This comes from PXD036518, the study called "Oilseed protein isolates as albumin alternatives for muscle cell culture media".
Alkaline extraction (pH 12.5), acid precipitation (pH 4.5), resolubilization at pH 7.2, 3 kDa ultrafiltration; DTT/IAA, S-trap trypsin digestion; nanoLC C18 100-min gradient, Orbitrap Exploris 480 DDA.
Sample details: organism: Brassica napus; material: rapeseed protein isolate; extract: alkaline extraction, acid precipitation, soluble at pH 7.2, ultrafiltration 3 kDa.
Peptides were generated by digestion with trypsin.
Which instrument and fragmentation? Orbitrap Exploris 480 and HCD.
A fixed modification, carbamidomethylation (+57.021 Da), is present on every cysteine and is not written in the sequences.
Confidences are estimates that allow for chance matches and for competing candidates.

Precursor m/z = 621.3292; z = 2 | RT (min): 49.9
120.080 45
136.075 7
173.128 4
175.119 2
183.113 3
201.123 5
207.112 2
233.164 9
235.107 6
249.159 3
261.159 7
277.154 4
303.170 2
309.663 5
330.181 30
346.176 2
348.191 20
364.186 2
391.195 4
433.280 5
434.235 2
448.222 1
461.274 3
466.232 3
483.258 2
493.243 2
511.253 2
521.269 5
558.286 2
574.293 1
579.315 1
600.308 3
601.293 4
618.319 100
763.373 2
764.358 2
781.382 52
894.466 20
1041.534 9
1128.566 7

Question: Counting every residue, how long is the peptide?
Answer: It contains 11 residues.

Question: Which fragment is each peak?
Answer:
* 120.080 = imm(F)
* 136.075 = imm(Y)
* 173.128 = a2
* 175.119 = y1
* 183.113 = b2-H2O
* 201.123 = b2
* 207.112 = int SF-CO
* 233.164 = int FL-CO
* 235.107 = int SF
* 249.159 = int LY-CO
* 261.159 = int FL
* 277.154 = int LY
* 309.663 = y6^2
* 330.181 = b3-H2O
* 348.191 = b3
* 391.195 = y7^2
* 433.280 = a4
* 434.235 = y4
* 461.274 = b4
* 511.253 = int SFLY
* 521.269 = y5
* 600.308 = y6-H2O
* 601.293 = y6-NH3
* 618.319 = y6
* 763.373 = y7-H2O
* 764.358 = y7-NH3
* 781.382 = y7
* 894.466 = y8
* 1041.534 = y9
* 1128.566 = y10

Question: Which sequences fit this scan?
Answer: LSFLYPSTTGR, 0.99

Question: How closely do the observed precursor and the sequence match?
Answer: The calculated m/z equals 621.3299; accordingly, the error equals -1.1 ppm.

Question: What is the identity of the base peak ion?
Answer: At m/z 618.319: y6, corresponding to the last 6 residues (PSTTGR), charge 1+.

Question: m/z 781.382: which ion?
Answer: mz=781.382; ion=y7; description=the last 7 residues (YPSTTGR), charge 1+

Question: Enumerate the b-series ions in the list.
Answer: b2, b3 and b4.